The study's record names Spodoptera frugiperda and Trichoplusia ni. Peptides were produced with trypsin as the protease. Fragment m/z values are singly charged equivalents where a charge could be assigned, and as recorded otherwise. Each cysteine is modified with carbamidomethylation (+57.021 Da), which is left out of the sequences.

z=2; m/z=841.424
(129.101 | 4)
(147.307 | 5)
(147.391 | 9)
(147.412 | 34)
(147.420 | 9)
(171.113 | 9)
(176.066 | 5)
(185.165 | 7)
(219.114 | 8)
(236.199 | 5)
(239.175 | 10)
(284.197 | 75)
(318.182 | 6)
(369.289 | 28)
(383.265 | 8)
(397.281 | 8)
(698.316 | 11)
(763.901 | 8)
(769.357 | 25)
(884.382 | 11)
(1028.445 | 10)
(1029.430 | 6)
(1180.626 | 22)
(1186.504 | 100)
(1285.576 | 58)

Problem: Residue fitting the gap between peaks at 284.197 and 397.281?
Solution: Here the gap is 113.084, a match for leucine or isoleucine (L/I) with its residue mass of 113.084.

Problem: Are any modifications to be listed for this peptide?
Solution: Yes, the peptide is modified: deamidation on N10.

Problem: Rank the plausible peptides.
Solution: IGLIVGTGSN[Deamidated]ACYVEK
Match probability: 99%

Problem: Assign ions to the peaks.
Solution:
698.316  y5
769.357  y6
884.382  y7
1028.445  y9
1186.504  y11
1285.576  y12
171.113  b2
284.197  b3
397.281  b4
129.101  y1-H2O
383.265  internal GLIV